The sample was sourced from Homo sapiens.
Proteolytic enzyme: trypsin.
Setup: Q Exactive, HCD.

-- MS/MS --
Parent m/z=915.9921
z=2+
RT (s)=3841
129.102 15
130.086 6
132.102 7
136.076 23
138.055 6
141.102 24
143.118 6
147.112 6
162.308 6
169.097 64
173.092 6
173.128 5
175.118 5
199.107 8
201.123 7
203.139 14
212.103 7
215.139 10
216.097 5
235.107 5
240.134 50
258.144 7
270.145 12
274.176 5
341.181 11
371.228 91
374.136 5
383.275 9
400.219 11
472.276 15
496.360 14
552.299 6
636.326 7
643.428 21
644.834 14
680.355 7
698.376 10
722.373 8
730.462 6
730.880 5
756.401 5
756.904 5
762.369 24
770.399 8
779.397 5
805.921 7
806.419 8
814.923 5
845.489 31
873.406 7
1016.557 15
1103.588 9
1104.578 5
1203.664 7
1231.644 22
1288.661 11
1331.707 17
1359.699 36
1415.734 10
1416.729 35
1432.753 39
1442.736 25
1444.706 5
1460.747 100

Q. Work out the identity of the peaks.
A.
ion	m/z
y(1) +I	132.102
y(2) +A	203.139
y(3) +A	274.176
y(4) +P	371.228
y(5) +T	472.276
b(3) +RLL	383.275
b(4) +L	496.360
b(5) +F	643.428
b(6) +S	730.462
b(7) +D	845.489
b(9) +GN	1016.557
b(10) +S	1103.588
b(10)++	552.299
b(11) +Q	1231.644
b(12) +G	1288.661
b(12)++	644.834
b(13) +A	1359.699
b(13)++	680.355
b(14) +T	1460.747
b(14)++	730.880
b(15)++ +P	779.397
b(16)++ +A	814.923
b(12)-NH3++	636.326
b(14)-H2O	1442.736
b(15)-H2O++	770.399
b(16)-H2O++	805.921
b(16)-NH3++	806.419
a(13)	1331.707
a(14)	1432.753
internal PA-CO	141.102
internal PA	169.097
internal AT	173.092
internal TP	199.107
internal SQ	216.097
internal FS	235.107
internal PAA	240.134
internal ATP	270.145
internal ATPA	341.181

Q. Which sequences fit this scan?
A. RLLLFSDGNSQGATPAAI
Est. probability: 0.99
Close rivals: none